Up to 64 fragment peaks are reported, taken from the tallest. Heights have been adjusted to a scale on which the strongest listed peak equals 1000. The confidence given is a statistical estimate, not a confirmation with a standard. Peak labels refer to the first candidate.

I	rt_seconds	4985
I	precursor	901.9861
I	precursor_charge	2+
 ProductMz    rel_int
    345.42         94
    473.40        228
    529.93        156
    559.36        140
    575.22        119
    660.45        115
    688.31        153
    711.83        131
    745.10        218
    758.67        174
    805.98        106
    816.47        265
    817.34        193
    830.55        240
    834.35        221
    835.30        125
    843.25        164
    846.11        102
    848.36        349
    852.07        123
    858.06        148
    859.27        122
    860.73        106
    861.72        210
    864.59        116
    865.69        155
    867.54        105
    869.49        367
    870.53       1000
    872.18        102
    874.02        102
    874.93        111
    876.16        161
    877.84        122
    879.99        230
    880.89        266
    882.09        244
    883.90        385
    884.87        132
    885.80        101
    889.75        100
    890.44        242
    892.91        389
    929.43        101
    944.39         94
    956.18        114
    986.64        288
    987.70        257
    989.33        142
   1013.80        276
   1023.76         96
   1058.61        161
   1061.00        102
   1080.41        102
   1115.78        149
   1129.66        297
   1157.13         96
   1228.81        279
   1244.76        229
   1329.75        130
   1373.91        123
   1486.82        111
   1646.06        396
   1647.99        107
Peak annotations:
y3 +AVR	345.42
y5 +TE	575.22
y8 +AAV	816.47
y9 +K(+42.01)	986.64
y10 +E	1115.78
y11 +E	1244.76
y12 +E	1373.91
y13 +L	1486.82
b3 +(+229.16)-SLE	559.36
b4 +E	688.31
b7 +EK(+42.01)A	1058.61
b8 +A	1129.66
b9 +V	1228.81
b10 +T	1329.75
a4	660.45
precursor-H2O^2	892.91
Proposed peptide: (+229.16)-SLEEEK(+42.01)AAVTEAVR
P(correct): 0.99
PTMs: a TMT 6/10/11-plex tag on the N-terminus and acetylation on K6
Calculated monoisotopic mass: 1801.9624 Da
Bond coverage: 11 of 13
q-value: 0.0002
Organism: Homo sapiens

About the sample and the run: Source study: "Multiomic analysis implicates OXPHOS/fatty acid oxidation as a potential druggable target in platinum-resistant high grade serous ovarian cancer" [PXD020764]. Sample origin: Homo sapiens. Conditions of this sample: material: cells; health: high grade serous ovarian cancer; extract: acetyl-lysine peptide enrichment (acetylome); multiplexed conditions: cell line pairs (platinum-sensitive and resistant), carboplatin 8 h, 24 h or vehicle, plus bridge channel. Digestion was done with trypsin. The measurements used Orbitrap Fusion as the mass spectrometer and CID for fragmentation. Fragment tolerance: 0.5 m/z.